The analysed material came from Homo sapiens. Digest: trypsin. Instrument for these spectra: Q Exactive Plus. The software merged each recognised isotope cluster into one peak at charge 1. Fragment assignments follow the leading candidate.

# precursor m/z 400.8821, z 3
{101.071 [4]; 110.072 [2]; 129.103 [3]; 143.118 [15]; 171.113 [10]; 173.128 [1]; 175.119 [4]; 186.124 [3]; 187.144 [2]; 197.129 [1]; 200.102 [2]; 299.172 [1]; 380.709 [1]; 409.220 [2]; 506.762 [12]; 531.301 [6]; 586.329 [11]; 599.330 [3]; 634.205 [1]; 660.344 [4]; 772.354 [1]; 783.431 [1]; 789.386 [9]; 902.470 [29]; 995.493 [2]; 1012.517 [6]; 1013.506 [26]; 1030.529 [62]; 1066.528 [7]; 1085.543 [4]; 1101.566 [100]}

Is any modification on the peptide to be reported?
No modifications to list.

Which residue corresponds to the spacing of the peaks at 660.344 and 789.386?
For a gap of 129.042, the match is glutamate (E), with residue mass 129.043.

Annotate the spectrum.
y1 = 175.119; y4 = 531.301; y5 = 660.344; y6 = 789.386; y7 = 902.470; y8 = 1030.529; y9 = 1101.566; b2 = 171.113; b3 = 299.172; y6-NH3 = 772.354; y8-H2O = 1012.517; y8-NH3 = 1013.506; y8-H2O++ = 506.762; a2 = 143.118; internal AQ = 200.102; Q immonium = 101.071

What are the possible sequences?
VAQLEEERAR, probability 99%

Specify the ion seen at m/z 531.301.
The ion y4 accounts for m/z 531.301: the last 4 residues (ERAR), charge 1+.

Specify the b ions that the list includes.
b2 and b3.

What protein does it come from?
Myosin-14 (MYH14, Q7Z406), residues 899 to 908.

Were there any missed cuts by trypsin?
1 in total, after R8.